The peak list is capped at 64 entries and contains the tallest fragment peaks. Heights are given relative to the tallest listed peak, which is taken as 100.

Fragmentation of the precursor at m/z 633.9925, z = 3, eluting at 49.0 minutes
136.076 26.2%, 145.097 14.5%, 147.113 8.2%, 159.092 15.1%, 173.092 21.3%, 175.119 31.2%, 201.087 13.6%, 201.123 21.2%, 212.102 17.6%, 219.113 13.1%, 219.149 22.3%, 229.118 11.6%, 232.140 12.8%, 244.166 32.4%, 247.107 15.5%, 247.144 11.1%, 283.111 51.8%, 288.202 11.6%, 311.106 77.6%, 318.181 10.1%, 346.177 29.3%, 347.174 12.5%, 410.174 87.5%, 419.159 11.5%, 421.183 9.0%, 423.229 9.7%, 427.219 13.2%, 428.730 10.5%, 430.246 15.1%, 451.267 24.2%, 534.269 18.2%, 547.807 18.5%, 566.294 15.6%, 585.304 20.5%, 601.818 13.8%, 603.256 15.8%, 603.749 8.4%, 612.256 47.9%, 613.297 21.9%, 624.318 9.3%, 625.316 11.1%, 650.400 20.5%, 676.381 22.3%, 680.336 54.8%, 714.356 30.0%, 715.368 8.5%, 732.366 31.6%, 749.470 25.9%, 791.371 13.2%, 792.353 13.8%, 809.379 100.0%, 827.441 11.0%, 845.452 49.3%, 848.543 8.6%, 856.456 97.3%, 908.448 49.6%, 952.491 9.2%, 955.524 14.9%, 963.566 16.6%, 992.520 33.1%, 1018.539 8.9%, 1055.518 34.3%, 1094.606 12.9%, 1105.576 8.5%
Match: LPHGEPTIFVENDYLR (confident, 99%)
PTMs: none | Molecular formula: C87H130N22O26 | Error: +1.6 ppm | Cleavages seen: 10 of 15 | From protein: Ig-like domain-containing protein (PSYICH_LOCUS3602, A0A9P0CGF5) | Location: 369-384 | Measured neutral mass: 1898.956 Da | Order taken from the database: L1-E5, P6-T7
Fragment annotation: 175.119: y1 +R, 288.202: y2 +L, 451.267: y3 +Y, 566.294: y4 +D, 680.336: y5 +N, 809.379: y6 +E, 908.448: y7 +V, 1055.518: y8 +F, 534.269: b5, 732.366: b7 +PT, 845.452: b8 +I, 423.229: b8++, 992.520: b9 +F, 791.371: y6-H2O, 792.353: y6-NH3, 714.356: b7-H2O, 827.441: b8-H2O, 601.818: b11-H2O++, 421.183: internal-PHGE, 136.076: immonium Y
Another precursor seems to contribute: M[+15.9949]YVPESLWPK, 2+, precursor 633.32. Ions: 147.113: y1, 244.166: y2, 311.106: b2, 410.174: b3, 430.246: y3, 856.456: y7, 955.524: y8

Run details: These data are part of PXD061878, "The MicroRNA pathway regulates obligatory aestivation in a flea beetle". Sample organism: Psylliodes chrysocephalus. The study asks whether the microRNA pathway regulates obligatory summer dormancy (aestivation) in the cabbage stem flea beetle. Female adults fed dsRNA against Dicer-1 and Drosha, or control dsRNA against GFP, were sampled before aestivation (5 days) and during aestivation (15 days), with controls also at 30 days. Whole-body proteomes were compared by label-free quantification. Sample conditions: material: whole body, adult females (pool of 4). The sample was digested using trypsin. Which instrument and fragmentation? Q Exactive and HCD.